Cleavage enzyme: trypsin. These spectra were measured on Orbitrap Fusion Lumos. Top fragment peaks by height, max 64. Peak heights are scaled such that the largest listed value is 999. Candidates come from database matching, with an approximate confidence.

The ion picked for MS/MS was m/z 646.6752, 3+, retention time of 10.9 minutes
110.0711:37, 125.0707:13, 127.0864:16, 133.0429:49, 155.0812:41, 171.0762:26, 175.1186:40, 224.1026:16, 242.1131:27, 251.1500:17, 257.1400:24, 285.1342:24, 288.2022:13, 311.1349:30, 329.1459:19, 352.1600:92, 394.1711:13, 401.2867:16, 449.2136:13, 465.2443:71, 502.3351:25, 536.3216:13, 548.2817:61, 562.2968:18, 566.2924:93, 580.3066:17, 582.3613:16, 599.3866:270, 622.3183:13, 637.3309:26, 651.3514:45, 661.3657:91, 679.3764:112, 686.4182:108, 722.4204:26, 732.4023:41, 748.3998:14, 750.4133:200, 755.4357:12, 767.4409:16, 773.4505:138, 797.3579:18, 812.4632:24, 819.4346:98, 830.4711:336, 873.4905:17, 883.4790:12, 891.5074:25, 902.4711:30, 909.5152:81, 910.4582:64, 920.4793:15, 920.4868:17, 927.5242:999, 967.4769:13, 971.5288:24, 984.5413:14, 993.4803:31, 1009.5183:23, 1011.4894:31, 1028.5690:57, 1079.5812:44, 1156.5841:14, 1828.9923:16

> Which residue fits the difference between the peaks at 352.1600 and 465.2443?
The observed gap, 113.0843, agrees with the residue mass of leucine or isoleucine (L/I), 113.0841.

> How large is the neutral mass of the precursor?
1937.004 Da = 3 × (m/z − 1.00728).

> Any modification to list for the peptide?
Yes, it has carbamidomethylation on C8.

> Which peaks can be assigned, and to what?
175.1186 = y1 +R, 288.2022 = y2 +L, 401.2867 = y3 +L, 502.3351 = y4 +T, 599.3866 = y5 +P, 686.4182 = y6 +S, 773.4505 = y7 +S, 830.4711 = y8 +G, 927.5242 = y9 +P, 1028.5690 = y10 +T, 352.1600 = b3 +VDH, 465.2443 = b4 +L, 566.2924 = b5 +T, 679.3764 = b6 +L, 750.4133 = b7 +A, 1011.4894 = b9 +C[Carbamidomethyl]T, 582.3613 = y5-NH3, 755.4357 = y7-H2O, 812.4632 = y8-H2O, 909.5152 = y9-H2O, 548.2817 = b5-H2O, 661.3657 = b6-H2O, 732.4023 = b7-H2O, 993.4803 = b9-H2O, 722.4204 = a7, 127.0864 = internal-PG-CO, 155.0812 = internal-PG, 224.1026 = internal-PGS-H2O, 242.1131 = internal-PGS, 251.1500 = internal-HL, 329.1459 = internal-PGSS, 110.0711 = imm(H), 133.0429 = imm(C(cam))

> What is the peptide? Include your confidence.
VDHLTLAC[Carbamidomethyl]TPGSSPTLLR [0.99]

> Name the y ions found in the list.
y1, y2, y3, y4, y5, y6, y7, y8, y9 and y10.

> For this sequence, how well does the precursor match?
theoretical_mz=646.6753; error=-0.1 ppm.